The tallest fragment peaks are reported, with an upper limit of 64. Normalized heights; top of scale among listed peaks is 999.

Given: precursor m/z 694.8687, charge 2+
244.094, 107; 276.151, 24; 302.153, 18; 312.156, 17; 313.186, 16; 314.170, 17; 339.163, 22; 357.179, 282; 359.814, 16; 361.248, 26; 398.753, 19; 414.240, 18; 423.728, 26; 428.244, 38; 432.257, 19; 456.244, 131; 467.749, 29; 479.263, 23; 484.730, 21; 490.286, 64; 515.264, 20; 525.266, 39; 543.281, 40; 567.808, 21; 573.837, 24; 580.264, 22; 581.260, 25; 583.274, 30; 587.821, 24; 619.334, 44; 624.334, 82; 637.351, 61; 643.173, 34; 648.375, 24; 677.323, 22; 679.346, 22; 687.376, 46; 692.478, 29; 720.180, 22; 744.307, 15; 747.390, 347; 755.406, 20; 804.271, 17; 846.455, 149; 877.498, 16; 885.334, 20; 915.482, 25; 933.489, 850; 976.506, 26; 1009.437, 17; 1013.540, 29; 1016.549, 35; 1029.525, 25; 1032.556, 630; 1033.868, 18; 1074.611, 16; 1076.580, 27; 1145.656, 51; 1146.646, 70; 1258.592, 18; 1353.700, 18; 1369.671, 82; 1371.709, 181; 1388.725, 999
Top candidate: DQIVSVQEEK(+86.04)K
ID confidence: 0.85
Mods: hydroxyisobutyrylation on K10
Chemical formula: C59H101N15O23
Calculated monoisotopic mass: 1387.7195 Da
Intensity explained: 75%
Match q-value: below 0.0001
Protein match: Shootin-1 (Shtn1, Q8K2Q9)
Position in protein: 149-159
Organism: Mus musculus
Observed mass: 1387.723 Da
Assigned peaks: 244.094 [b2] | 339.163 [b3-H2O] | 357.179 [b3] | 361.248 [y2] | 423.728 [y6^2] | 456.244 [b4] | 490.286 [y3] | 525.266 [b5-H2O] | 543.281 [b5] | 619.334 [y4] | 624.334 [b6-H2O] | 637.351 [y10^2] | 747.390 [y5] | 846.455 [y6] | 915.482 [y7-H2O] | 933.489 [y7] | 1032.556 [y8] | 1145.656 [y9] | 1388.725 [precursor]

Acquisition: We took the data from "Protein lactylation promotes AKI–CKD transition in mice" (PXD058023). Organism: Mus musculus. The sample: material: kidney. Cleaved with trypsin. Acquisition instrument: timsTOF Pro. Fragment m/z values are singly charged equivalents where a charge could be assigned, and as recorded otherwise.